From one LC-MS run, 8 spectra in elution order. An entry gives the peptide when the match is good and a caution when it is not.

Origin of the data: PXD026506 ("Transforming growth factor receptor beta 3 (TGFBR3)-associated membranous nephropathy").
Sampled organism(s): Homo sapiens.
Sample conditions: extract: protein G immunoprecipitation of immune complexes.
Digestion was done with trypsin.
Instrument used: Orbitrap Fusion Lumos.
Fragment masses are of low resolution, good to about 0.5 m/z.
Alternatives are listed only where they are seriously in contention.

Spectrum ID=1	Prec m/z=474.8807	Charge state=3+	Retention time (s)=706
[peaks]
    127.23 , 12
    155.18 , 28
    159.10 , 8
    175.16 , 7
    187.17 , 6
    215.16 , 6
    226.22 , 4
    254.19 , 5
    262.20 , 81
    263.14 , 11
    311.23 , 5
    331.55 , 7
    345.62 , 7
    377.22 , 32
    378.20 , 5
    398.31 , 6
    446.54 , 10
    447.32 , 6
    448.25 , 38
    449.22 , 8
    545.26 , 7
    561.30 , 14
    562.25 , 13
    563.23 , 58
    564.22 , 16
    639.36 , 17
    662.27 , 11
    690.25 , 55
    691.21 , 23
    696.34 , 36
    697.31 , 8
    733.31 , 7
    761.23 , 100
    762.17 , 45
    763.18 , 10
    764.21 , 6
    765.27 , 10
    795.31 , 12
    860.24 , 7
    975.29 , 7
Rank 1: MSTQDPSDLWSR
Estimated confidence: 0.99
Backbone bonds with an ion: 4 of 11; Taxon: Homo sapiens; Measured neutral mass: 1421.620 Da; Stretches of unproven order: M1-D5, P6-D8, L9-W10
What each peak is: {"imm W": 159.10, "y1": 175.16, "y2": 262.20, "y3 or b4": 448.25, "b5-H2O": 545.26, "y4": 561.30, "b5": 563.23, "b5 13C": 564.22}

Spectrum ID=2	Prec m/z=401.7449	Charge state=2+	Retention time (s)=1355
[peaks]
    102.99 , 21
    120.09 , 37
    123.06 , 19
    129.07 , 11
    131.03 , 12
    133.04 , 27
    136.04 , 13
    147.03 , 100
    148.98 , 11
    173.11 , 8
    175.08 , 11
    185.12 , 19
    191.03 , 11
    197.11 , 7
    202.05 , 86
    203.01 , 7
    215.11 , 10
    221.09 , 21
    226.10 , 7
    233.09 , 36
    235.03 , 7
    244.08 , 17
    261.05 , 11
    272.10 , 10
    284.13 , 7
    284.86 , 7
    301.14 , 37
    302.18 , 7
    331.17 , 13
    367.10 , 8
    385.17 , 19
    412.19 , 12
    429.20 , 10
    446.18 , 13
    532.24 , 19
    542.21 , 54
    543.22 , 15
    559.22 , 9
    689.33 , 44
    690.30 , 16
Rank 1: LFLQGPK
Estimated confidence: 0.95
Backbone bonds with an ion: 6 of 6; Taxon: Homo sapiens; Measured neutral mass: 801.475 Da; Stretches of unproven order: none
What each peak is: {"imm F": 120.09, "y1-H2O": 129.07, "y1": 147.03, "y4^2+": 215.11, "y2-H2O": 226.10, "a2": 233.09, "y2": 244.08, "b2": 261.05, "y3-NH3": 284.13, "y3": 301.14, "y4-NH3": 412.19, "y4": 429.20, "y5": 542.21, "y5 13C": 543.22, "b5": 559.22, "y6": 689.33, "y6 13C": 690.30}

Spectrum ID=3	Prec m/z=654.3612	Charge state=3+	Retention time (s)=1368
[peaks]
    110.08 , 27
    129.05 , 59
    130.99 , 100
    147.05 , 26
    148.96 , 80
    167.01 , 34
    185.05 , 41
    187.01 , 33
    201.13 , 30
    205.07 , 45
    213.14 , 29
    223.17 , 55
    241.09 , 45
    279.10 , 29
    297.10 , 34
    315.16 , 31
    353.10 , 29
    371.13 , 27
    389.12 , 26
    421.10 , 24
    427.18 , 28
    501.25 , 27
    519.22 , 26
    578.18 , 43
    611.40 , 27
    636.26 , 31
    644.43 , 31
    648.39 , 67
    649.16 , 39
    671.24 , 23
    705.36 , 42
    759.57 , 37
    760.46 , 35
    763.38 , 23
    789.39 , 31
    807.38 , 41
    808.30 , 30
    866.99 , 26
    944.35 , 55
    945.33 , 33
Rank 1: EVTLHLNPISSVHIHHK
Estimated confidence: 0.90
Backbone bonds with an ion: 7 of 16; Taxon: Homo sapiens; Measured neutral mass: 1960.062 Da; Stretches of unproven order: T3-N7, P8-I9, S10-V12, H13-I14
What each peak is: {"imm H": 110.08, "y1-H2O": 129.05, "y1": 147.05, "a2": 201.13, "y3": 421.10, "y10^2+": 578.18, "y16^3+": 611.40, "prec-H2O^3+": 648.39, "y5": 671.24, "b7-H2O": 789.39, "b7": 807.38, "y15^2+": 866.99, "y8": 944.35, "y8 13C": 945.33}

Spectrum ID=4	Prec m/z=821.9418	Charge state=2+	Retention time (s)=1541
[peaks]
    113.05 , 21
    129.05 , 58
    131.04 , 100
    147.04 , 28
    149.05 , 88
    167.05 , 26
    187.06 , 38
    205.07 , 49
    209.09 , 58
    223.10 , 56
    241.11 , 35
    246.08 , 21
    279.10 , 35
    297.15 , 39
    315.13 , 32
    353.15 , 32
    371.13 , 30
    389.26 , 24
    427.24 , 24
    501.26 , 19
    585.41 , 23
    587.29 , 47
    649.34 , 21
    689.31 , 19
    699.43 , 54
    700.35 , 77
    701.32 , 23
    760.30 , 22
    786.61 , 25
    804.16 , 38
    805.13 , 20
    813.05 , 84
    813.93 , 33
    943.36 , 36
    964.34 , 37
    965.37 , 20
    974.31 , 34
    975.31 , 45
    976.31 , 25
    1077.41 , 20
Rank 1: SIRDDIPSTQGNLVK
Estimated confidence: 0.90
Backbone bonds with an ion: 4 of 14; Taxon: Homo sapiens; Measured neutral mass: 1641.869 Da; Stretches of unproven order: S1-D5, P7-L13
What each peak is: {"y1-H2O": 129.05, "y1": 147.04, "y2": 246.08, "b5": 587.29, "b13^2+": 699.43, "b6": 700.35, "b6 13C": 701.32, "prec-H2O^2+": 813.05, "y9": 943.36}

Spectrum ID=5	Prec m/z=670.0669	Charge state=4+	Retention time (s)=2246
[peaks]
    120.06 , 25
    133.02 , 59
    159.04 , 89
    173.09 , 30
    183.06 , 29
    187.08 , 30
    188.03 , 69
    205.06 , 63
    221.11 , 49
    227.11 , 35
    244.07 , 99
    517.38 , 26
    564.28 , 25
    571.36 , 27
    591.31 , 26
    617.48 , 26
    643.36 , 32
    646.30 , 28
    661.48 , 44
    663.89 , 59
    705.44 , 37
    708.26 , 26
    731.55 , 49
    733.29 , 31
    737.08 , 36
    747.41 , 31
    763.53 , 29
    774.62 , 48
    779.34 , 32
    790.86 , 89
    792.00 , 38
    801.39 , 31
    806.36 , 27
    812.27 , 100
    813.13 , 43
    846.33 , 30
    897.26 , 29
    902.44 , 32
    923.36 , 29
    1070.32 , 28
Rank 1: DQLEAHIQAAQAM(+15.99)LAM(+15.99)DTDETSKK
Estimated confidence: 0.90
Backbone bonds with an ion: 7 of 23; Taxon: Homo sapiens; Measured neutral mass: 2676.238 Da; Stretches of unproven order: D1-Q2, A5-Q11, A12-L14, D17-K24
What each peak is: {"b2": 244.07, "y10^2+": 571.36, "y20^3+": 731.55, "y13^2+": 737.08, "y21^3+": 774.62, "y22^3+": 812.27, "y8": 923.36, "y9": 1070.32}

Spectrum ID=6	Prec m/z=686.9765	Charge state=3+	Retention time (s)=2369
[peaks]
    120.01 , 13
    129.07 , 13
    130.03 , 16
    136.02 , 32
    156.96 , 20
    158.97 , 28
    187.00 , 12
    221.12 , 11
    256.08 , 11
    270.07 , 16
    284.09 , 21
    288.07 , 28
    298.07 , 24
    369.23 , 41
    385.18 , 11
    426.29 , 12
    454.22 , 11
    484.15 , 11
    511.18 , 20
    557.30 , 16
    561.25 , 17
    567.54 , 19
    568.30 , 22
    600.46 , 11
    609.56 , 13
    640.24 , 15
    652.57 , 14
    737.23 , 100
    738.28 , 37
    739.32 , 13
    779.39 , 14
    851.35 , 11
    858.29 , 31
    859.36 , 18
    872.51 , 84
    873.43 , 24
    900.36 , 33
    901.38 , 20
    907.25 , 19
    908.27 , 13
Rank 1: EWPPHTQPWYPEGC(+57.02)FK
Estimated confidence: 0.90
Backbone bonds with an ion: 6 of 15; Taxon: Homo sapiens; Measured neutral mass: 2057.908 Da; Stretches of unproven order: E1-W2, P3-W9, C14-K16
What each peak is: {"imm F": 120.01, "y1-H2O": 129.07, "y1-NH3": 130.03, "imm Y": 136.02, "imm W": 158.97, "y4^2+ or b4^2+": 256.08, "a2": 288.07, "b2-H2O": 298.07, "y6^2+": 369.23, "a3": 385.18, "y3": 454.22, "y4": 511.18, "y5": 640.24, "y6": 737.23, "y6 13C": 738.28, "b7-H2O": 858.29, "y14^2+": 872.51, "y7": 900.36, "y7 13C": 901.38}

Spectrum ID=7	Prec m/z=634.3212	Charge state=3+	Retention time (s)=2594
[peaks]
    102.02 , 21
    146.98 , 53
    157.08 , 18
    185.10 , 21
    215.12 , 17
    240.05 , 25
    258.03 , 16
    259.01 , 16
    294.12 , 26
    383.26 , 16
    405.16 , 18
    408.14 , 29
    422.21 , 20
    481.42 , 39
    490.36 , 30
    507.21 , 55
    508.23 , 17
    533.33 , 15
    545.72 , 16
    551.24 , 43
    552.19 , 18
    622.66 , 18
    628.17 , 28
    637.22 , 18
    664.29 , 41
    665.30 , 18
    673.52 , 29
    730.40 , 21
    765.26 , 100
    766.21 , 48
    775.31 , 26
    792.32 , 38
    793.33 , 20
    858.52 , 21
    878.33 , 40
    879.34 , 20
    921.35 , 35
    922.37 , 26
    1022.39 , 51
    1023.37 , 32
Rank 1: unknown
Measured neutral mass: 1899.942 Da

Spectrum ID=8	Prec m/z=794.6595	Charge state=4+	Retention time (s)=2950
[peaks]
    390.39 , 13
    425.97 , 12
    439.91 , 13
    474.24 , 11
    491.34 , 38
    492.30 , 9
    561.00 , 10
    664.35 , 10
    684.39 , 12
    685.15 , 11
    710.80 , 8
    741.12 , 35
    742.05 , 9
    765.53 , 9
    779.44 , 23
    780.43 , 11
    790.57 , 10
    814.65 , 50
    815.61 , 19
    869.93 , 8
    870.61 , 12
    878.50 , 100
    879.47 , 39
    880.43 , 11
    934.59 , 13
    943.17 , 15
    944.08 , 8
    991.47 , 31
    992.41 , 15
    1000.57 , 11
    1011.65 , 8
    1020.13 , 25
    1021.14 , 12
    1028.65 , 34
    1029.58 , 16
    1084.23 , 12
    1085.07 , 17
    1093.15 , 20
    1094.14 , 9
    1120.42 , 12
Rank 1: TKNEAC(+57.02)SSLELPNNEIRVVSMQVQTVTK
Estimated confidence: 0.90
Backbone bonds with an ion: 3 of 27; Taxon: Homo sapiens; Measured neutral mass: 3174.609 Da; Stretches of unproven order: T1-S8, E10-S20, M21-K28
What each peak is: {"b8^2+": 439.91, "b10^2+ or y10^2+": 561.00, "b8 or y23^3+": 878.50, "y8": 934.59, "b9": 991.47, "b9 13C": 992.41, "y18^2+ or b18^2+": 1028.65, "y19-H2O^2+": 1084.23, "y19^2+": 1093.15, "b10 or y10": 1120.42}